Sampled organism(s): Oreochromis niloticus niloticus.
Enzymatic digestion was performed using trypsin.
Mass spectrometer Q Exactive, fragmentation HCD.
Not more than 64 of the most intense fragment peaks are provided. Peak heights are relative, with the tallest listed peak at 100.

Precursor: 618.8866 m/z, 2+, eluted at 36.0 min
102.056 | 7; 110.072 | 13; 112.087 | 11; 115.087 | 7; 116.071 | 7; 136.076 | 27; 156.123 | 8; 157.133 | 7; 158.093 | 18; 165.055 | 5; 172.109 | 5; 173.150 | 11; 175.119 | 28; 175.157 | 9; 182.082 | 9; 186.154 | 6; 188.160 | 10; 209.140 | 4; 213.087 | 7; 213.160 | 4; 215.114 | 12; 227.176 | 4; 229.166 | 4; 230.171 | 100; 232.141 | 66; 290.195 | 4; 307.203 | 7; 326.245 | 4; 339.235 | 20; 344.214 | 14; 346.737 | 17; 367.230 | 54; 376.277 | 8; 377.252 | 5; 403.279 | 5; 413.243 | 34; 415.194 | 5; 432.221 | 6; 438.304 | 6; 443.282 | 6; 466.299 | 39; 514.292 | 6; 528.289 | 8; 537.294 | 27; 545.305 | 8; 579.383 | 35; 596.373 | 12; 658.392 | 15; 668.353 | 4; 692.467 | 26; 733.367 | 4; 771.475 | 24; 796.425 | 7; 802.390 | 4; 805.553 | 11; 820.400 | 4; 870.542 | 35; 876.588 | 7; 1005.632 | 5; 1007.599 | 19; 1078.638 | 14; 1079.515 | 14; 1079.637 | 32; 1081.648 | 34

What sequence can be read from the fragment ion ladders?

The precursor is at m/z 618.8866, its charge is 2+, and its neutral mass is 1235.759 Da.

y series, read from the C-terminus, starting from water plus a proton (19.018):
y1 175.119: +156.101 = R
y2 232.141: +57.022 = G
y4 432.221: +200.080 = possibly A + E
y5 545.305: +113.084 = L/I
y6 658.392: +113.087 = L/I
y7 771.475: +113.083 = L/I
y8 870.542: +99.067 = V
From the final y ion to the full peptide (MH+): 366.22 = H with the terminal +229.16

With a proton (1.007) as the starting point, the b ladder from the N-terminus reads:
b1 367.230: +366.223 = H with the terminal +229.16
b2 466.299: +99.069 = V
b3 579.383: +113.084 = L/I
b4 692.467: +113.084 = L/I
b5 805.553: +113.086 = L/I
b6 876.588: +71.035 = A
b7 1005.632: +129.044 = E
The whole peptide (MH+ - H2O) lies 213.12 above the last b ion, matching possibly G + R, or N + V

This spectrum was matched to [TMT6plex]-HVIILAEGR, which has a computed mass of 1235.755 Da. The masses do not tell L from I, so that choice is not read from the ladders.

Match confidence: 99%
Annotated peaks: 175.119 is y1, 232.141 is y2, 432.221 is y4, 545.305 is y5, 658.392 is y6, 771.475 is y7, 870.542 is y8, 367.230 is b1, 466.299 is b2, 579.383 is b3, 692.467 is b4, 346.737 is b4++, 805.553 is b5, 403.279 is b5++, 876.588 is b6, 1005.632 is b7, 158.093 is y1-NH3, 215.114 is y2-NH3, 415.194 is y4-NH3, 339.235 is a1, 438.304 is a2, 213.160 is int VI, 227.176 is int II, 326.245 is int VII, 102.056 is imm E, 110.072 is imm H, 112.087 is imm R-NH3, 230.171 is cleaved tag